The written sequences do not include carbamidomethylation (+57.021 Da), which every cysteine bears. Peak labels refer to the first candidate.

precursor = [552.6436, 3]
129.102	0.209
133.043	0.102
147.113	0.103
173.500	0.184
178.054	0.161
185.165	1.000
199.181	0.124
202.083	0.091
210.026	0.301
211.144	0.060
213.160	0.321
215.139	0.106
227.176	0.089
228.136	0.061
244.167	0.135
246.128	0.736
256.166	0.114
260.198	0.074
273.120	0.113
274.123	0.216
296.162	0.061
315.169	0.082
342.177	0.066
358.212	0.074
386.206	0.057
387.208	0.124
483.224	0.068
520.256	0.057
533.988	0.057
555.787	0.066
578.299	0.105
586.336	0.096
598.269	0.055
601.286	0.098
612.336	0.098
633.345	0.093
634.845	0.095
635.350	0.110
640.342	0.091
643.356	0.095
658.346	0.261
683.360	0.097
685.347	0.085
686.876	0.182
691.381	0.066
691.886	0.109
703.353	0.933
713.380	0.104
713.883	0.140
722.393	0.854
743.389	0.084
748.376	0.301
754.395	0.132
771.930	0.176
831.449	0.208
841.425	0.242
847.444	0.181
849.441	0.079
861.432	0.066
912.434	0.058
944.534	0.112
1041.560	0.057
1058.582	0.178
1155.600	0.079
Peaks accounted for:
  147.113 y1 +K
  260.198 y2 +L
  703.353 y6
  831.449 y7 +K
  944.534 y8 +L
  1058.582 y9 +N
  586.336 y10^2 +L
  643.356 y11^2 +N
  686.876 y12^2 +S
  722.393 y13^2 +A
  771.930 y14^2 +V
  213.160 b2 +LV
  129.102 y1-H2O
  685.347 y6-H2O
  1041.560 y9-NH3
  634.845 y11-NH3^2
  713.380 y13-H2O^2
  713.883 y13-NH3^2
  185.165 a2
  202.083 int SN
  228.136 int NL
  246.128 int CL-CO
  274.123 int CL
  315.169 int SNL
  386.206 int ASNL
  133.043 C(cam) immonium
  635.350 y11-NH3^2 13C
Putative peptide: LVASNLNLKPGECLK, 99%
Modifications: only the fixed ones | Chemical formula: C72H126N20O22S | Matched intensity: 60% | Bond coverage: 11 of 14 | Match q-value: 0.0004 | From protein: Galectin-1 (Lgals1, P16045) | Organism: Mus musculus | Residues the ladder does not order: P10-C13

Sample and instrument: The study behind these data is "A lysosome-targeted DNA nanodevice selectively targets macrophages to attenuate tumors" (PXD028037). Source organism: Mus musculus. Protease used: trypsin. These are HCD spectra acquired on Orbitrap Fusion Lumos.